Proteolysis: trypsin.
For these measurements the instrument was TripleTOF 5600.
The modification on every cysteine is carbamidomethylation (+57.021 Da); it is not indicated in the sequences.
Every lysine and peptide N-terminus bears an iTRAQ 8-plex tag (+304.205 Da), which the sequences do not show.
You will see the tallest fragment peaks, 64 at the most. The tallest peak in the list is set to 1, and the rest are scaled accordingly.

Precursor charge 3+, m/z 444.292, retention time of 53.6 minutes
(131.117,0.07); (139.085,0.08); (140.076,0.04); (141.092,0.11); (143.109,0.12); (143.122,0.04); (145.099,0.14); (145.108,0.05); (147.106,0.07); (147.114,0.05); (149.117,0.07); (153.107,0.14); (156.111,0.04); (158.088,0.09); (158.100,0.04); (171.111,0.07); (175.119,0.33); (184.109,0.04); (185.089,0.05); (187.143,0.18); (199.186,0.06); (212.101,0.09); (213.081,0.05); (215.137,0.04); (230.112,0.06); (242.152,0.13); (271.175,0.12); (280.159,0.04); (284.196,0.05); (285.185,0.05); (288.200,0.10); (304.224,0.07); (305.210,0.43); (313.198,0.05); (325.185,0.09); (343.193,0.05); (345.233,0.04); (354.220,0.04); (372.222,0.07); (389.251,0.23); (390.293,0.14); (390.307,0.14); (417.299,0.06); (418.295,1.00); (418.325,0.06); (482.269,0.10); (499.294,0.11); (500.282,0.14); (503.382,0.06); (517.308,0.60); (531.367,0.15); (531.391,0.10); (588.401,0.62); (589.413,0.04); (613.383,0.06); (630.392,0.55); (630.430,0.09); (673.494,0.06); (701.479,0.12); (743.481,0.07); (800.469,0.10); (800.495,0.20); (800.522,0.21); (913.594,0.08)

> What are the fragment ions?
{"y1 +R": 175.119, "y2 +L": 288.200, "y3 +T": 389.251, "y4 +Q": 517.308, "y5 +L": 630.392, "y6 +L": 743.481, "y7 +G": 800.495, "y8 +L": 913.594, "b1 +I": 418.295, "b3 +LG": 588.401, "b4 +L": 701.479, "y2-17": 271.175, "y3-17": 372.222, "y4-18": 499.294, "y4-17": 500.282, "a1": 390.307, "a2": 503.382, "a4": 673.494, "int LG": 171.111, "int TL-28": 187.143, "int QT-18": 212.101, "int TL": 215.137, "int QT": 230.112, "int LQ": 242.152, "int LGL": 284.196, "cleaved tag": 305.210}

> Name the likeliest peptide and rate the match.
ILGLLQTLR 0.99

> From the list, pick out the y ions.
y1, y2, y3, y4, y5, y6, y7 and y8.

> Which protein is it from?
N-acetylgalactosamine-6-sulfatase (GALNS, A0ABI7WMC6), residues 279 to 287.

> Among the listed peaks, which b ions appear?
b1, b3 and b4.